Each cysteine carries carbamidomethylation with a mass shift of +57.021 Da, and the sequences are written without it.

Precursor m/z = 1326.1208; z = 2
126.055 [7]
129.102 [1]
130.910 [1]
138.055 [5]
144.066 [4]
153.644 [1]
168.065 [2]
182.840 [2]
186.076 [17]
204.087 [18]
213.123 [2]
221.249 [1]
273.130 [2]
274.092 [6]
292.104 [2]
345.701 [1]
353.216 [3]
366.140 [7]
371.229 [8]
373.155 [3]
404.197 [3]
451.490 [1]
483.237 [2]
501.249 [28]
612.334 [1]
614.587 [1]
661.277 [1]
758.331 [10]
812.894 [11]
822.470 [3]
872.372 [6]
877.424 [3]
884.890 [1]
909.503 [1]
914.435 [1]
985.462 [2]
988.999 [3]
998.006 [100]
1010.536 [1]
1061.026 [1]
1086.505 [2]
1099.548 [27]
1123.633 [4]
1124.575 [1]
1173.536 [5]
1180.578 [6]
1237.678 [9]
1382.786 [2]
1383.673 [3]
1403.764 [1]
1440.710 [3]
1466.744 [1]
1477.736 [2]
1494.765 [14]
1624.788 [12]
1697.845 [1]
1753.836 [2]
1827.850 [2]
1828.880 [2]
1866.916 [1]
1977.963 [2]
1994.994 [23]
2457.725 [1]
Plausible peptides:
  KLEPSGPISTINPCPPCK with O-linked sugar of composition HexNAc1Hex1NeuAc1 (+656.228 Da) (unlocalised)	90%
Neutral mass: 2650.227 Da
Fragment annotation: 129.102 [y1-H2O], 138.055 [ox HexNAc fragment], 144.066 [ox HexNAc fragment], 168.065 [ox HexNAc-2H2O], 186.076 [ox HexNAc-H2O], 204.087 [ox HexNAc], 274.092 [ox NeuAc-H2O], 292.104 [ox NeuAc], 353.216 [b3-H2O], 366.140 [ox HexHexNAc], 371.229 [b3], 404.197 [y3], 483.237 [y4-H2O], 501.249 [y4], 612.334 [b6], 661.277 [y5], 758.331 [y6], 812.894 [y15(2+)], 822.470 [b8], 872.372 [y7], 877.424 [y16(2+)], 909.503 [b9], 985.462 [y8], 998.006 [Y0(2+)], 1086.505 [y9], 1099.548 [Y1(2+)], 1123.633 [b11], 1173.536 [y10], 1237.678 [b12], 1383.673 [y12], 1440.710 [y13], 1477.736 [b14-NH3], 1494.765 [b14], 1624.788 [y15], 1753.836 [y16], 1866.916 [y17], 1994.994 [Y0]

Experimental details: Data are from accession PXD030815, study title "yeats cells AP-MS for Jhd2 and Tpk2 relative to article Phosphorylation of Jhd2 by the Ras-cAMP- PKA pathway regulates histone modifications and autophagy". Sampled organism(s): Saccharomyces cerevisiae. Conditions of this sample: material: affinity-purified protein complexes from cell lysate; medium: YPD rich medium; time: grown to OD600 1.0; extract: anti-FLAG or IgG bead affinity purification, on-bead trypsin digest. Proteolytic enzyme: trypsin. Fragment spectra were generated by HCD and measured on Q Exactive HF.